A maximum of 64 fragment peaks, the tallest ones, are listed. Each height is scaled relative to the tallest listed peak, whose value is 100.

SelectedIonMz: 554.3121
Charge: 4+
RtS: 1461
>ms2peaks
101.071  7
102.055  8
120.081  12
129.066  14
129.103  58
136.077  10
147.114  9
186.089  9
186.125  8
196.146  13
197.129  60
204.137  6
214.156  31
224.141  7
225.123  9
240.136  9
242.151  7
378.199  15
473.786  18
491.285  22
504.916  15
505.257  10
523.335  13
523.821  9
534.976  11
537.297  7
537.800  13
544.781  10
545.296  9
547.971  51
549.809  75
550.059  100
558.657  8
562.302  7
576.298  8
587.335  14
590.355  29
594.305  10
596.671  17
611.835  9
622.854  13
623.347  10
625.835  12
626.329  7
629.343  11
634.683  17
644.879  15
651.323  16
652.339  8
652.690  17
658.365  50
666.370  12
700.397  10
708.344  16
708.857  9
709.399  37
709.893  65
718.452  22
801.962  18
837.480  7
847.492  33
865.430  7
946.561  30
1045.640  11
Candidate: QIANNAGKEGSVVVEKVLSSGK [very strong, 99%]
PTMs: none; Mass error: +8.0 ppm; Matched intensity: 64%; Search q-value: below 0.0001; Taxon: Acididesulfobacillus acetoxydans; Neutral mass: 2213.219 Da; Order not shown by the fragments: Q1-I2, G7-K8, G10-V12
Peak annotations: 101.071 [a1], 102.055 [Imm-E], 129.066 [internal-AG], 129.103 [y1-H2O], 147.114 [y1], 186.089 [internal-AN], 186.125 [y2-H2O], 204.137 [y2], 214.156 [a2], 224.141 [b2-H2O], 225.123 [b2-NH3], 242.151 [b2], 378.199 [y4], 473.786 [y9^2], 491.285 [y5], 534.976 [y16^3], 549.809 [precursor-H2O^4], 550.059 [precursor-NH3^4], 558.657 [y17^3], 576.298 [b12-H2O^2], 590.355 [y6], 594.305 [b6-H2O], 596.671 [y18^3], 625.835 [b13-H2O^2], 626.329 [b13-NH3^2], 634.683 [y19^3], 644.879 [y13^2], 651.323 [b7-H2O], 658.365 [y20^3], 700.397 [y14-H2O^2], 709.399 [y14^2], 718.452 [y7], 801.962 [y16^2], 837.480 [y17^2], 847.492 [y8], 946.561 [y9], 1045.640 [y10]

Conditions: The sample was sourced from Acididesulfobacillus acetoxydans. Experimental condition: strain: DSM 29876; material: cells; medium: anoxic basal medium with glycerol and yeast extract; time: mid-exponential phase; treatment: sulfate as electron acceptor (20 mM sulfate). Cleavage enzyme: trypsin. Instrument and fragmentation method: Orbitrap Exploris 480, HCD.